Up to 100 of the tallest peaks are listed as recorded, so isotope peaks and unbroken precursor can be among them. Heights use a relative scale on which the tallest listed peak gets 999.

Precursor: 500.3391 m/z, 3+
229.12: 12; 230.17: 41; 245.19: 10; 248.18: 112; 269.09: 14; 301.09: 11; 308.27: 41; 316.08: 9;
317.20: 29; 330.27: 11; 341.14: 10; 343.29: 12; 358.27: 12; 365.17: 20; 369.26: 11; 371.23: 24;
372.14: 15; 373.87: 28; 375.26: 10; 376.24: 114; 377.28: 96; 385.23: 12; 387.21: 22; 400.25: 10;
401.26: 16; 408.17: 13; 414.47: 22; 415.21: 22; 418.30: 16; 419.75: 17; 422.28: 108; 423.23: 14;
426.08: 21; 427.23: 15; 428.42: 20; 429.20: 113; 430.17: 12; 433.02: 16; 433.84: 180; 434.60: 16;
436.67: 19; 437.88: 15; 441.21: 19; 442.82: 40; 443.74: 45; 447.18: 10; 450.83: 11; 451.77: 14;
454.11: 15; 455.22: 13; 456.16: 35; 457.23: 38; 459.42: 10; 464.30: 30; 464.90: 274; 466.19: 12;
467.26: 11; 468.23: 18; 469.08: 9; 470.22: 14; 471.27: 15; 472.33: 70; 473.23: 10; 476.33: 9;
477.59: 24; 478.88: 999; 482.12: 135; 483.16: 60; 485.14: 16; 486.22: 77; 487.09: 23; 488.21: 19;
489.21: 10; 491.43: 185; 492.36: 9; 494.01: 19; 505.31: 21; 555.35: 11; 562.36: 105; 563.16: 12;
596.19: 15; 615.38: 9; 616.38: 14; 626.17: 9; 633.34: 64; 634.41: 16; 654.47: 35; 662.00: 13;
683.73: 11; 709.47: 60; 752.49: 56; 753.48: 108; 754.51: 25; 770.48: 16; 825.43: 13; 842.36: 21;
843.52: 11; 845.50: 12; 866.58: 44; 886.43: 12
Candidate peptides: {"[+229.1629]-ILVVVLQEK[+229.1629]": 0.90}
Modifications: a TMT 6/10/11-plex tag on the N-terminus and a TMT 6/10/11-plex tag on K9
Elemental formula: C65[13C]8H129N13[15N]2O17
Error: +3.6 ppm
Backbone bonds with an ion: 5 of 8
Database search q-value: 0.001
Protein: BCAS3 microtubule associated cell migration factor (BCAS3, Q9H6U6)
Location: 196-204
Taxon: Homo sapiens
Neutral mass: 1497.995 Da
Ion assignments: 317.20 -> y3²⁺; 373.87 -> y4²⁺; 376.24 -> y1; 433.84 -> b6²⁺; 505.31 -> y2; 562.36 -> b8²⁺; 633.34 -> y3; 634.41 -> y3 iso1; 654.47 -> b4; 753.48 -> b5; 754.51 -> b5 iso1; 866.58 -> b6

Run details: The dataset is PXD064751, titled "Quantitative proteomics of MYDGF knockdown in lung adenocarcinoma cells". Origin (species): Homo sapiens. Protein in TEABC, TCEP reduction, MMTS alkylation, trypsin digestion, TMT 6-plex labelling and pooling; SCX fractionation then nano reversed-phase C18 LC-MS/MS on an Orbitrap Fusion Lumos. Protease used: trypsin. Instrument: Orbitrap Fusion Lumos; fragmentation: CID. Fragment tolerance: 0.5 m/z.